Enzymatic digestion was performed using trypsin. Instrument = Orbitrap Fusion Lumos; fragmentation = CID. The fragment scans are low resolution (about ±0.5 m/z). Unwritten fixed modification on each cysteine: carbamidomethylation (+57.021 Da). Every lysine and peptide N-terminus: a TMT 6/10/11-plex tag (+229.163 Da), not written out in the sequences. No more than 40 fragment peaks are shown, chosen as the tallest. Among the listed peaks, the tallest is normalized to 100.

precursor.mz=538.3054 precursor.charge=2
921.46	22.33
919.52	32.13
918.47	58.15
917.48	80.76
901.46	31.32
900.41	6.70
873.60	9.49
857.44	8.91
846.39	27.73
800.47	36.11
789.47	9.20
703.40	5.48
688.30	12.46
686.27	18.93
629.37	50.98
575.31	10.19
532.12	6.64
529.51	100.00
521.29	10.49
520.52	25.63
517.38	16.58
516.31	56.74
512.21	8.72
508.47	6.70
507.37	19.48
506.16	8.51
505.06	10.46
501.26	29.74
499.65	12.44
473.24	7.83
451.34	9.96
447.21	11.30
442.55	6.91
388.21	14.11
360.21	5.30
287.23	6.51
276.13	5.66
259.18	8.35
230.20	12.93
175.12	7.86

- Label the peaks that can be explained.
  175.12: y1 +R, 276.13: y2 +T, 447.21: y4 +GN, 575.31: y5 +Q, 688.30: y6 +L, 789.47: y7 +T, 287.23: b1 +G, 388.21: b2 +T, 501.26: b3 +L, 629.37: b4 +Q, 686.27: b5 +G, 800.47: b6 +N, 901.46: b7 +T, 259.18: a1, 360.21: a2, 473.24: a3, 529.51: p-18^2

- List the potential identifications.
  GTLQGNTR 99%

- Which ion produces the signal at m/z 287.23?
  You are looking at b1 at m/z 287.23, which corresponds to the first residue (G), charge 1+.

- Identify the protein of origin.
  Eukaryotic peptide chain release factor subunit 1 (Etf1, Q5U2Q7), residues 159 to 166.

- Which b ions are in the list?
  b1, b2, b3, b4, b5, b6 and b7.